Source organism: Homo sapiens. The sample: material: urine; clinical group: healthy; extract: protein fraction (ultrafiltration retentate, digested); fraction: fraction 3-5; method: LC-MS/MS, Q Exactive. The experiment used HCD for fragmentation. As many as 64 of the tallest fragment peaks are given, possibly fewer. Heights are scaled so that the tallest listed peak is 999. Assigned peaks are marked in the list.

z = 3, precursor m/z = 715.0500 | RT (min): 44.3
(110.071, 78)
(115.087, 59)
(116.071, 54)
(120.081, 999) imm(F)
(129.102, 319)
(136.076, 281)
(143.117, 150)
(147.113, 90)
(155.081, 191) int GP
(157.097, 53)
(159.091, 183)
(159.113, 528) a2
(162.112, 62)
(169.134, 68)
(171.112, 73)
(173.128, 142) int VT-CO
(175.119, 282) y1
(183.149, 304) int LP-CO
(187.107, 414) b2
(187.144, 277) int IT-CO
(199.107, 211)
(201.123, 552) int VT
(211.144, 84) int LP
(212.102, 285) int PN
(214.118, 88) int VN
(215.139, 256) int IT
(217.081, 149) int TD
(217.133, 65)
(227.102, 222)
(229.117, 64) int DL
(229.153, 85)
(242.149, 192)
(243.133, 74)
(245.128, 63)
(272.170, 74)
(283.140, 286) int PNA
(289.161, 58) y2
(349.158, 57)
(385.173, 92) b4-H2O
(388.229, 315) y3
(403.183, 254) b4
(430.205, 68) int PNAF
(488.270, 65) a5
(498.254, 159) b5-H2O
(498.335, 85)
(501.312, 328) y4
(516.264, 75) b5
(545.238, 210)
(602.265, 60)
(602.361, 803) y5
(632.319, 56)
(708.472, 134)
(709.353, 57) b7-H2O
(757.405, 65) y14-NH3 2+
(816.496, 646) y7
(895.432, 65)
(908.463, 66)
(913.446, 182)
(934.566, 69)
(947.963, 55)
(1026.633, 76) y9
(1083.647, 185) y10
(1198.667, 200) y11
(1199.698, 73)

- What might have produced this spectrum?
  SVTDLPNAFDGPITITIVNR [confident]

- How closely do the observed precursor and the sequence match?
  theoretical_mz=715.0513; error=-1.8 ppm.

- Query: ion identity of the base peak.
  The ion imm(F) gives the peak at m/z 120.081; it corresponds to the immonium ion of phenylalanine.